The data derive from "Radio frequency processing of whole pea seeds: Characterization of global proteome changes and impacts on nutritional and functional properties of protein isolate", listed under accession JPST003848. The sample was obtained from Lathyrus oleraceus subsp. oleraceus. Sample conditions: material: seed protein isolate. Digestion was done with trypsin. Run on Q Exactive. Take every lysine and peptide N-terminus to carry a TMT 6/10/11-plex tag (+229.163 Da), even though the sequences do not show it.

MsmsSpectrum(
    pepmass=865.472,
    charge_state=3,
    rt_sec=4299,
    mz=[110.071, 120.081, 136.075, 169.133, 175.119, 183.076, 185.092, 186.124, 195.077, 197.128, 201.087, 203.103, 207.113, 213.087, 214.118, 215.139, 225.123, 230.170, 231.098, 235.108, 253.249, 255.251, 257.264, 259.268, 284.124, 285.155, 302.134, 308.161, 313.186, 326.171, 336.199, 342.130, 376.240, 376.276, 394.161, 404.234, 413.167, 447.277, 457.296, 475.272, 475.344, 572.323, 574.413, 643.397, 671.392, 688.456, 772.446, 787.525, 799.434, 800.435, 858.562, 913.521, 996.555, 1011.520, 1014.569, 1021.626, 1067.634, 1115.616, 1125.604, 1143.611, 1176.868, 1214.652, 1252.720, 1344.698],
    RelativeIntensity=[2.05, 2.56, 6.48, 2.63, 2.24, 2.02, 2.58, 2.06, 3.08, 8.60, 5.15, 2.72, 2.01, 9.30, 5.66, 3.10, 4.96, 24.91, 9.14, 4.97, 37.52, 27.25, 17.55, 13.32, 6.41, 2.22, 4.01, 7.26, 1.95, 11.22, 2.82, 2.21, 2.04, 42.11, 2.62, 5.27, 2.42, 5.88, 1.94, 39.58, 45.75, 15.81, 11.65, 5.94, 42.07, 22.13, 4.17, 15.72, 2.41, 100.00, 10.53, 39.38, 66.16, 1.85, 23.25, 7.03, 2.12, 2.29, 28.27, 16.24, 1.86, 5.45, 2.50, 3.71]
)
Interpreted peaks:
mz,ion
376.276,y1 +K
475.344,y2 +V
574.413,y3 +V
688.456,y4 +N
787.525,y5 +V
858.562,y6 +A
1021.626,y7 +Y
404.234,b2 +SS
475.272,b3 +A
572.323,b4 +P
671.392,b5 +V
800.435,b6 +E
913.521,b7 +L
1014.569,b8 +T
1143.611,b9 +E
1214.652,b10 +A
996.555,b8-18
1125.604,b9-18
376.240,a2
447.277,a3
643.397,a5
772.446,a6
1115.616,a9
169.133,int(PV-28)
183.076,int(EA-18)
186.124,int(VN-28)
197.128,int(PV)
201.087,int(EA)
203.103,int(TE-28)
207.113,int(YA-28)
213.087,int(TE-18)
214.118,int(VN)
215.139,int(LT)
231.098,int(TE)
235.108,int(YA)
284.124,int(TEA-18)
285.155,int(AVN)
302.134,int(TEA)
308.161,int(PVE-18)
313.186,int(VNV)
326.171,int(PVE)
394.161,int(TEY)
136.075,immonium Y
230.170,cleaved tag
First choice: SSAPVELTEAETEYAVNVVK
Probability correct: 0.99
Mods: only the fixed ones
Elemental formula: C109[13C]8H190N24[15N]2O39
Theoretical neutral mass: 2593.3893 Da
Cleavages seen: 16 of 19
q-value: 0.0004
Species: Pisum sativum
Order not fixed by the main ion series: S1-S2, E11-E13